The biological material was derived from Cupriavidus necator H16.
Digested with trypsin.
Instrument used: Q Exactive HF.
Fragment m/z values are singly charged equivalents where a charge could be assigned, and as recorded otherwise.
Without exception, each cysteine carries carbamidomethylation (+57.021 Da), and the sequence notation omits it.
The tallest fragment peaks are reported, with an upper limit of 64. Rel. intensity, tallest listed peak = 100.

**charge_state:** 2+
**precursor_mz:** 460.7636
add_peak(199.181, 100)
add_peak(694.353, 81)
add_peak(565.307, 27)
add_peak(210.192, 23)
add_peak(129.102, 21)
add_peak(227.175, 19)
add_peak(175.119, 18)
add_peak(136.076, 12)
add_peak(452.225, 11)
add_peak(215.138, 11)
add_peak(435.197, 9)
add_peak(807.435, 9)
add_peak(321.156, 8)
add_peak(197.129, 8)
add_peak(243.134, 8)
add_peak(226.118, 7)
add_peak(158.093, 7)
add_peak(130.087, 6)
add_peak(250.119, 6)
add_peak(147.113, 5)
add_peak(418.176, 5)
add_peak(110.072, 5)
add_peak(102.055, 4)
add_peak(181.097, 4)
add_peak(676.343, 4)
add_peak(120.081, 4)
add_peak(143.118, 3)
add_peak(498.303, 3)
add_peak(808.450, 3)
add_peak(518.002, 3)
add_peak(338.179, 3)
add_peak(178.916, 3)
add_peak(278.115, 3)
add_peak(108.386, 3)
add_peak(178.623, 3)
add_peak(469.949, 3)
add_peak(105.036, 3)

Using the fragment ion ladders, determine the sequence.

The precursor appears at m/z 460.7636 with charge 2+; its neutral mass is 919.513 Da.

y series, C-terminal end first, starting from the mass of water plus a proton (19.018):
y1 175.119: +156.101 = R
y2 338.179: +163.060 = Y
y3 452.225: +114.046 = N
y4 565.307: +113.082 = L/I
y5 694.353: +129.046 = E
y6 807.435: +113.082 = L/I
Taking the last y ion from MH+ leaves 113.08 = L/I

Peptide: LIEINYR | calculated mass: 919.513 Da. Note that the steps do not separate L from I.

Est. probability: 99%
Fragment ions: 102.055 [imm(E)] | 136.076 [imm(Y)] | 158.093 [y1-NH3] | 175.119 [y1] | 199.181 [a2] | 215.138 [int. IE-CO] | 227.175 [b2] | 243.134 [int. IE] | 250.119 [int. NY-CO] | 278.115 [int. NY] | 321.156 [y2-NH3] | 338.179 [y2] | 435.197 [y3-NH3] | 452.225 [y3] | 565.307 [y4] | 676.343 [y5-H2O] | 694.353 [y5] | 807.435 [y6]